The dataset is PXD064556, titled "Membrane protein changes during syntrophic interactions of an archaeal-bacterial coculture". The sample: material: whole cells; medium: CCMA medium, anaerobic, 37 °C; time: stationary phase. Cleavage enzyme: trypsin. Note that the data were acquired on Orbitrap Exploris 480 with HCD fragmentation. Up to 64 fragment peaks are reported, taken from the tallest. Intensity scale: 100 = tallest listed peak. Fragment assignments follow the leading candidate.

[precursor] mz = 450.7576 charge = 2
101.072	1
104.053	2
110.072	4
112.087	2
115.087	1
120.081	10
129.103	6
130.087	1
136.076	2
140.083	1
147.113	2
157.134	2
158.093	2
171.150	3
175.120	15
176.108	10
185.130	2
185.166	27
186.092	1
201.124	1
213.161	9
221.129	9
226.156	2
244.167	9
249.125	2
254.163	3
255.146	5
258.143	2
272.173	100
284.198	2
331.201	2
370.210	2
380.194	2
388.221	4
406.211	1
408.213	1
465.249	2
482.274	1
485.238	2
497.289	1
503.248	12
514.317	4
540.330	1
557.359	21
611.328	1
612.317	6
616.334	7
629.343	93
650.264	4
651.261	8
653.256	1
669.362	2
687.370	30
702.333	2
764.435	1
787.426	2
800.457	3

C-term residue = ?
Arginine, i.e. R.

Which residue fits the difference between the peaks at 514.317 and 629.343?
Observed 115.026, residue mass 115.027, matched to aspartate (D).

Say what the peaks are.
175.12 (y1); 272.17 (y2); 514.32 (b4); 629.34 (b5); 158.09 (y1-NH3); 254.16 (y2-H2O); 255.15 (y2-NH3); 497.29 (b4-NH3); 611.33 (b5-H2O); 612.32 (b5-NH3); 482.27 (internal PLRD); 112.09 (R-NH3 immonium); 120.08 (F immonium)

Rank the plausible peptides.
1) FPLRDPR [probable]

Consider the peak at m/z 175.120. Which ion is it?
That's y1 at m/z 175.120, in other words the last residue (R), charge 1+.